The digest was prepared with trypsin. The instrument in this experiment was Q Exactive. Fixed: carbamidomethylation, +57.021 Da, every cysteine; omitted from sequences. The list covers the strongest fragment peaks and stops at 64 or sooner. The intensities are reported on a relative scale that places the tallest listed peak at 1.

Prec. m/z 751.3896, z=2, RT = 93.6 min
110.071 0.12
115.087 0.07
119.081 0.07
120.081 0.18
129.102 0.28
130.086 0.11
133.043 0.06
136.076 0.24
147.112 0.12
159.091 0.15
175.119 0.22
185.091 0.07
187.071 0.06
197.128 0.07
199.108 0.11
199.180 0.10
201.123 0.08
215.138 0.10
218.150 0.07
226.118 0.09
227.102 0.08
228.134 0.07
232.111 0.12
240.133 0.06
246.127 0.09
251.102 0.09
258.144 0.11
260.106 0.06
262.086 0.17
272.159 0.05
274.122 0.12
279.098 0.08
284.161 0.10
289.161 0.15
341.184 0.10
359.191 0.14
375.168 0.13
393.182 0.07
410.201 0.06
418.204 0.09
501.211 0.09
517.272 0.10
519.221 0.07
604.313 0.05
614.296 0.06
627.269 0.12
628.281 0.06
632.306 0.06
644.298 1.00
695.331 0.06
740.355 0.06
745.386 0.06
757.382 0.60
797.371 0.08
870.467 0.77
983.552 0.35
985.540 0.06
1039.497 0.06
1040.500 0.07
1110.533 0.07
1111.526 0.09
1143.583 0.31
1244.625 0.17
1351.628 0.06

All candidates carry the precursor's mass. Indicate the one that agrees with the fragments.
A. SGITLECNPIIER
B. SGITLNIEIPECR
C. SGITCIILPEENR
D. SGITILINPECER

Result: C, SGITCIILPEENR. Ion matches (b and y): 5 for A, 5 for B, 14 for C and 5 for D.

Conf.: 0.99
Fragment annotation: y1 = 175.12, y2 = 289.16, y3 = 418.20, y5 = 644.30, y6 = 757.38, y7 = 870.47, y8 = 983.55, y9 = 1143.58, y10 = 1244.63, b3 = 258.14, b4 = 359.19, b5 = 519.22, b6 = 632.31, b7 = 745.39, y5-NH3 = 627.27, y6-NH3 = 740.36, b3-H2O = 240.13, b4-H2O = 341.18, b5-H2O = 501.21, b6-H2O = 614.30, a6 = 604.31, int(IT-H2O) = 197.13, int(PE-CO) = 199.11, int(IT) = 215.14, int(PE) = 227.10, int(CI-CO) = 246.13, int(TC) = 262.09, int(GIT) = 272.16, int(CI) = 274.12, int(ITC) = 375.17, imm. C(cam) = 133.04